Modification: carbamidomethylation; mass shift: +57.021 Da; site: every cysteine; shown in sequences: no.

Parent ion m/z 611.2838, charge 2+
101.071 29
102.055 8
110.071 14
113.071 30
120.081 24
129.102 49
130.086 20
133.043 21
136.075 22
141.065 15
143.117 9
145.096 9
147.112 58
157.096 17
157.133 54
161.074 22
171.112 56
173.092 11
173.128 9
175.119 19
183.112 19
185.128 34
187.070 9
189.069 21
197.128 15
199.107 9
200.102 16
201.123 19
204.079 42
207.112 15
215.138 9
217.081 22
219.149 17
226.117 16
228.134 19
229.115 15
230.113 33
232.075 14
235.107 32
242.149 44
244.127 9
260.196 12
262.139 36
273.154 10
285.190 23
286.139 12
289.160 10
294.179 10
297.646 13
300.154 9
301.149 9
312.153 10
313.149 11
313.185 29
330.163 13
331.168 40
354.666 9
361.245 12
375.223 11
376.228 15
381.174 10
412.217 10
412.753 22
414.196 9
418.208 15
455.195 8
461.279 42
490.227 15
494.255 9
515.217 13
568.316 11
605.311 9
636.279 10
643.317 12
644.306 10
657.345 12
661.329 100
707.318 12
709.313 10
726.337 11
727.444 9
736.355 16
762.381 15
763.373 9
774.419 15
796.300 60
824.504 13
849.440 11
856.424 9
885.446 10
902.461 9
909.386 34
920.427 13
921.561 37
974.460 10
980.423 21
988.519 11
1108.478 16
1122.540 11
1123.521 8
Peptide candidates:
#1 LGAAICW[Dioxidation]ENR (0.80)
#2 IGAAICW[Dioxidation]ENR (0.10)
The I/L forms fit the peaks equally well.
Neutral mass: 1220.553 Da
Fragment ions for the first candidate:
| m/z | ion |
|---|---|
| 796.300 | y5 |
| 171.112 | b2 |
| 242.149 | b3 |
| 909.386 | y6 |
| 313.185 | b4 |
| 285.190 | a4 |
| 133.043 | imm C(cam) |
| 980.423 | y7 |
| 175.119 | y1 |
| 1108.478 | y9 |
| 418.208 | y3 |
| 636.279 | y4 |
| 289.160 | y2 |
| 143.117 | a2 |
| 102.055 | imm E |
| 455.195 | y6^2 |

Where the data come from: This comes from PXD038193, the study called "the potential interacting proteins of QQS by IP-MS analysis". The material is from Arabidopsis thaliana. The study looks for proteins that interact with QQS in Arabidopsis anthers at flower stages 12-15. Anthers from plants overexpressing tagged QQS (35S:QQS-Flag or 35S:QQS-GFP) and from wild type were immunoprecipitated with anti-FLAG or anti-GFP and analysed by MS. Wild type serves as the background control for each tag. Sample conditions: material: anthers; time: flower stage 12-15; genotype: QQS overexpression (35S:QQS-GFP); extract: anti-GFP immunoprecipitation. Enzyme: trypsin. MS instrument: LTQ | fragmentation: HCD.